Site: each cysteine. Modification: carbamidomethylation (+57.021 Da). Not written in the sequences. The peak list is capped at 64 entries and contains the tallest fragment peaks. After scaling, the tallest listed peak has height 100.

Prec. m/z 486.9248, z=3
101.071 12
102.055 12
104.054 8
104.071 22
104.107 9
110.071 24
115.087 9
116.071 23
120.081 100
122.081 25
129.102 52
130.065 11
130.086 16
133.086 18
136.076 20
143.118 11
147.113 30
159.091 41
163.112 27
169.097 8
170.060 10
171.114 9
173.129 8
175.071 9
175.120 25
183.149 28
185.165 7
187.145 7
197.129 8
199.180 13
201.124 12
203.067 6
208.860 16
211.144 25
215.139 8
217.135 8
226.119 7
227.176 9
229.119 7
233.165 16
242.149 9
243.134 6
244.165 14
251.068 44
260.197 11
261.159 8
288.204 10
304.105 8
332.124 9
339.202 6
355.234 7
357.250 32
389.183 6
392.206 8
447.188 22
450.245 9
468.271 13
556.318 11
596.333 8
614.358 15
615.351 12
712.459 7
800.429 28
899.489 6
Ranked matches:
  DSFPLVWEQPLK, probability 99%
Calculated mass: 1457.7555 Da; Precursor error: -2.0 ppm; Share of listed intensity explained: 41%; Bond coverage: 8 of 11; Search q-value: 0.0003; Measured neutral mass: 1457.753 Da; Residues whose order the peaks leave open: D1-S2, F3-P4, E8-Q9
Peak assignments: 147.113 = y1 +K, 260.197 = y2 +L, 357.250 = y3 +P, 614.358 = y5 +EQ, 800.429 = y6 +W, 899.489 = y7 +V, 203.067 = b2 +DS, 447.188 = b4 +FP, 129.102 = y1-H2O, 130.086 = y1-NH3, 596.333 = y5-H2O, 392.206 = y6-NH3^2+, 332.124 = b3-H2O, 175.071 = a2, 339.202 = internal QPL, 101.071 = imm Q, 102.055 = imm E, 120.081 = imm F, 159.091 = imm W

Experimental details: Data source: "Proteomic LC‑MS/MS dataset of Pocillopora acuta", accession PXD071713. The sample was sourced from Pocillopora acuta. Pools of 10 larvae extracted with TFA and neutralised with Tris, reduced (TCEP), alkylated (chloroacetamide), trypsin-digested and C18-desalted. NanoLC on CSH C18 with a 45 min gradient, Q Exactive HF, positive ESI, Top20 DDA. Sample conditions: material: whole larvae (pool of 10); time: stage 4 settler. The proteins were cleaved with trypsin. Instrument used: Q Exactive HF. Fragmentation used: HCD.